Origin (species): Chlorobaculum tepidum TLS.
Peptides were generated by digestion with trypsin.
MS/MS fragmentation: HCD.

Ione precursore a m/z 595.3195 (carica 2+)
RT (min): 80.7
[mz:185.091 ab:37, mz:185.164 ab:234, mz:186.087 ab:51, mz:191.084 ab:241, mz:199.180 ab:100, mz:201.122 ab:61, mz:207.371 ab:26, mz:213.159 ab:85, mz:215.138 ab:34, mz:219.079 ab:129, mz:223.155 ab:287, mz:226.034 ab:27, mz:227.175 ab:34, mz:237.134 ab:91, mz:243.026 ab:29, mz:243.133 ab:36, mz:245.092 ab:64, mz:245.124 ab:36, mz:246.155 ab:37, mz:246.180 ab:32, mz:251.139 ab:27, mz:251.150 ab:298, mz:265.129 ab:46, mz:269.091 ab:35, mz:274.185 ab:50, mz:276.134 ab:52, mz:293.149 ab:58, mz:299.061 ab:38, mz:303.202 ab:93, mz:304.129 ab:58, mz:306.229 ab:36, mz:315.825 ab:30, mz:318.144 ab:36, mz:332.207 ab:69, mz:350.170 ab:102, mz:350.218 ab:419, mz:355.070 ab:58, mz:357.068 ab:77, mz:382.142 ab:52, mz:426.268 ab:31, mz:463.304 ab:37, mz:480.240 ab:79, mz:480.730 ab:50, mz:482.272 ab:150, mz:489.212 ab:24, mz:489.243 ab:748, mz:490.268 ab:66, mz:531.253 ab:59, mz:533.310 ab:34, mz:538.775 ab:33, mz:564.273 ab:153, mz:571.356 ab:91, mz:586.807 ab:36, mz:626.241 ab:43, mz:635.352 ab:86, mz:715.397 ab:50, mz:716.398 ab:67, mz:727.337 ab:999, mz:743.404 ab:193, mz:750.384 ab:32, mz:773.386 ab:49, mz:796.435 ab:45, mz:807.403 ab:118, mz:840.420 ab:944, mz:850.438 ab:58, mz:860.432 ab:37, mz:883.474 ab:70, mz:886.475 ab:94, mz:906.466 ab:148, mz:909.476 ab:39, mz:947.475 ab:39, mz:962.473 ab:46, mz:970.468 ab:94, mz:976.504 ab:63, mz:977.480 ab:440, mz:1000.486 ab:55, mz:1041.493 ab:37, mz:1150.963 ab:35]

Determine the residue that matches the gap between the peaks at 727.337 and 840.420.
The gap comes to 113.083. The residue that fits is leucine or isoleucine (L/I), residue mass 113.084.

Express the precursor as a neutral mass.
Neutral mass: 1188.624 Da; formula: (m/z − 1.00728) × 2.

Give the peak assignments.
185.164 -> a2; 213.159 -> b2; 223.155 -> int HL-28; 237.134 -> int VH; 245.124 -> y2-17; 251.150 -> int HL; 332.207 -> b3-18; 350.218 -> b3; 463.304 -> b4; 480.240 -> y8-18^2; 480.730 -> y8-17^2; 489.243 -> y8^2; 538.775 -> y9^2; 564.273 -> y5; 586.807 -> precursor-17^2; 727.337 -> y6; 840.420 -> y7; 977.480 -> y8

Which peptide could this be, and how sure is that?
IVHLYNSTSR, probability 99%

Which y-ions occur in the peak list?
y5, y6, y7, y8 and y9.

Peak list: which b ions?
b2, b3 and b4.

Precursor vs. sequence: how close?
The m/z should be 595.3198 in theory, so the error is -0.6 ppm.